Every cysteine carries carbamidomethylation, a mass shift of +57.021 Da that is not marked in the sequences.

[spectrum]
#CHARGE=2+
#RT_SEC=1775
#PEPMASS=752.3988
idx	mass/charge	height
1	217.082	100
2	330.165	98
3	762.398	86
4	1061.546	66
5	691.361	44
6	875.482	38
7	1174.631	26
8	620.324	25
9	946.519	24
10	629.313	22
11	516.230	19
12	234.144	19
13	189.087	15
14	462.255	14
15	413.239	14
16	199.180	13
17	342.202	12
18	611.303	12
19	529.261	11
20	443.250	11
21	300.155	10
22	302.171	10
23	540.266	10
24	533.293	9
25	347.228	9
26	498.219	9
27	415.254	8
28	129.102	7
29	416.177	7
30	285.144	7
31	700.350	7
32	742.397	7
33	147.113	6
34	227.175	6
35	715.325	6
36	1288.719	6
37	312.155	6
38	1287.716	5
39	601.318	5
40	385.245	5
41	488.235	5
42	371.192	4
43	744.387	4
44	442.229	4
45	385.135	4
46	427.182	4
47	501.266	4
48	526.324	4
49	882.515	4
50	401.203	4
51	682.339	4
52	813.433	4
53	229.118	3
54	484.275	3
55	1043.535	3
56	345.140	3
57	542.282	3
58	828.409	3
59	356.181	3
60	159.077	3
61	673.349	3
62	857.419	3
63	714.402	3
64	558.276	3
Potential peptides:
  SELIDAIAASADISK	confident
Modifications: none | Elemental formula: C64H110N16O25 | Cleavages seen: 13 of 14 | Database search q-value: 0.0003 | Neutral mass: 1502.783 Da | Residues whose order the peaks leave open: S1-E2
Assignments: 129.102: y1-H2O, 147.113: y1, 159.077: int(AS), 189.087: a2, 199.180: int(LI-CO), 217.082: b2, 227.175: int(LI), 229.118: int(ID), 234.144: y2, 300.155: int(IDA), 302.171: a3, 312.155: b3-H2O, 330.165: b3, 342.202: int(LID), 345.140: int(ASAD), 347.228: y3, 371.192: int(DAIA), 413.239: int(LIDA), 415.254: a4, 443.250: b4, 462.255: y4, 533.293: y5, 540.266: b5-H2O, 558.276: b5, 601.318: a6, 611.303: b6-H2O, 620.324: y6, 629.313: b6, 673.349: y7-H2O, 691.361: y7, 714.402: a7, 742.397: b7, 744.387: y8-H2O, 762.398: y8, 813.433: b8, 875.482: y9, 946.519: y10, 1043.535: y11-H2O, 1061.546: y11, 1174.631: y12, 1287.716: y13, 1288.719: y13 isotope

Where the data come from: The proteins had been digested by trypsin. The instrument used was Orbitrap Astral.